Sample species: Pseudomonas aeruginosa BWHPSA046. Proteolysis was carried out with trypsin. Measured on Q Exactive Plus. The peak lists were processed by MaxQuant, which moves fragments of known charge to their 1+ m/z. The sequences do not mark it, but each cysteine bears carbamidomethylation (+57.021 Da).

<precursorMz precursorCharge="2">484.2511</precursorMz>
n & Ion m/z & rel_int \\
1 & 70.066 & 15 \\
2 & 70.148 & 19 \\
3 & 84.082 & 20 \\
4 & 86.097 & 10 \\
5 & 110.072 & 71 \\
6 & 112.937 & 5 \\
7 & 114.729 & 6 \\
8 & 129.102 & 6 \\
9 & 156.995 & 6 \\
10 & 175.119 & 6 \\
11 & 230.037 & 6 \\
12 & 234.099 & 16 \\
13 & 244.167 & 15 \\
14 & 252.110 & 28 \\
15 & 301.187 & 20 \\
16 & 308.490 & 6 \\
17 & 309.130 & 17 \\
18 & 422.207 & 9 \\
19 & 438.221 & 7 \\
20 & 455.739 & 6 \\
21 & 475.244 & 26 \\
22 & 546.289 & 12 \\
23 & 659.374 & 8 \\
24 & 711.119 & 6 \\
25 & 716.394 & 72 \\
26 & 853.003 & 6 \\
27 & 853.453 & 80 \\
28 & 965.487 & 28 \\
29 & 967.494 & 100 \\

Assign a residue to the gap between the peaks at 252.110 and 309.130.
The gap equals 57.020 and corresponds to glycine (G), which has a residue mass of 57.021.

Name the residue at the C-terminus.
Lysine, K.

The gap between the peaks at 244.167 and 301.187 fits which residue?
Gap 57.020: glycine (G), residue mass 57.021.

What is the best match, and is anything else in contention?
GGHGLSGTGPK
Confidence: 0.99

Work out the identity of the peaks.
mz,ion
70.066,immonium P
84.082,immonium K-NH3
86.097,immonium L/I
110.072,immonium H
129.102,y1-H2O
234.099,b3-H2O
244.167,y2
252.110,b3
301.187,y3
309.130,b4
455.739,y10++
475.244,precursor-H2O++
546.289,y6
659.374,y7
716.394,y8
853.453,y9
967.494,precursor

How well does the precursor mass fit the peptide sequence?
The deviation from the calculated m/z of 484.2514 is -0.7 ppm.

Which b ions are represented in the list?
b3 and b4.

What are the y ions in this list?
y2, y3, y6, y7, y8, y9 and y10.

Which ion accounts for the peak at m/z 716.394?
The peak at m/z 716.394 is assigned to y8, which represents the last 8 residues (GLSGTGPK), charge 1+.